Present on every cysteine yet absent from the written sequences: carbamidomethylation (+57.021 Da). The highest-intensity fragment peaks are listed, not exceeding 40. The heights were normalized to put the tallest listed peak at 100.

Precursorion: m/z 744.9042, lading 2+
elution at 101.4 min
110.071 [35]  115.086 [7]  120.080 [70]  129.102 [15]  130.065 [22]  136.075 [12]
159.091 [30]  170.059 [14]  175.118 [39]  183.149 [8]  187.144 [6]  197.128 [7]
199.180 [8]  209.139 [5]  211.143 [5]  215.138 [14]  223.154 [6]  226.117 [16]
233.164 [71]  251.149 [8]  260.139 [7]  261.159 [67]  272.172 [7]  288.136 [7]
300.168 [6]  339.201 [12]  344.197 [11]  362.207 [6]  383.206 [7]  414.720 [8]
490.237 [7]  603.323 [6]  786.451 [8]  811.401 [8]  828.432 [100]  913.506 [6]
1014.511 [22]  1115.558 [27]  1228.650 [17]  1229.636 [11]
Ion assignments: y1 (175.118) | y3 (490.237) | y4 (603.323) | y6 (828.432) | y6++ (414.720) | y7 (1014.511) | y8 (1115.558) | y9 (1228.650) | b2 (261.159) | y6-NH3 (811.401) | a2 (233.164) | int(LT-CO) (187.144) | int(LT-H2O) (197.128) | int(LT) (215.138) | int(PQ) (226.117) | int(TW-CO) (260.139) | int(LW-CO) (272.172) | int(TW) (288.136) | int(LW) (300.168) | int(PQL) (339.201) | int(FLT-H2O) (344.197) | int(FLT) (362.207) | imm F (120.080) | imm W (159.091)
Rank 1: LFLTWPQLWER (firm, 99%)
Elemental formula: C74H105N17O16 | Calculated mass: 1487.7925 Da | Mass error: +0.9 ppm | Bonds covered: 7 of 10 | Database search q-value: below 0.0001 | Source protein: Transcription-repair-coupling factor (mfd, A0A0K2GJ73) | Protein positions: 319-329

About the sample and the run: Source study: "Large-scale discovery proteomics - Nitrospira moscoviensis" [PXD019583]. The sample originates from Nitrospira moscoviensis. Digestion: trypsin. Instrument of acquisition: Q Exactive.